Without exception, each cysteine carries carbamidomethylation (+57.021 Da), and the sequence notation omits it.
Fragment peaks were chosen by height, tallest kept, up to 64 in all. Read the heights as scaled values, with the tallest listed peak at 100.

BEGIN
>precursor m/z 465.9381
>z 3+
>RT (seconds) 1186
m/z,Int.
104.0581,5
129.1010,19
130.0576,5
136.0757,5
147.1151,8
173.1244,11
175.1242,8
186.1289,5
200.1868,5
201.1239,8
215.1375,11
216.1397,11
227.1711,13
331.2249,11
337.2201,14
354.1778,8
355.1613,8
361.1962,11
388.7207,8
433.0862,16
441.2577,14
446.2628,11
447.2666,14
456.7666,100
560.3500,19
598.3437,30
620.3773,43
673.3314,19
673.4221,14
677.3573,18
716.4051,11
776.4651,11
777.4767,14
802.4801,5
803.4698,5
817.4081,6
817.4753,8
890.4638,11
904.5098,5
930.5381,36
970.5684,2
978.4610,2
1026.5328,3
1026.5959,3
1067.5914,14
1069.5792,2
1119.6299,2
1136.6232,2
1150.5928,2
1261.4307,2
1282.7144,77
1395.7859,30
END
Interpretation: LSKYQGVNLFVK (very high)
Molecular formula: C66H106N16O17
Calculated monoisotopic mass: 1394.7922 Da
Precursor error: +0.2 ppm
Share of listed intensity explained: 35%
Fragment annotation:
129.1010	y1-H2O+
136.0757	imm. Y
147.1151	y1+
201.1239	b2+
388.7207	b7++
598.3437	y10++
620.3773	y5+
677.3573	b6+
776.4651	y7+
890.4638	b8+
904.5098	y8+
1067.5914	y9+
1282.7144	y11+

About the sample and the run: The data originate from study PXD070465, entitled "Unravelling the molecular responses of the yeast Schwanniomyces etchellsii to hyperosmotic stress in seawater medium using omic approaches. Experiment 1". Experimental condition: organism: Schwanniomyces etchellsii; strain: CECT 11406; material: yeast cells. The digesting enzyme was trypsin. Acquisition instrument: TripleTOF 6600+.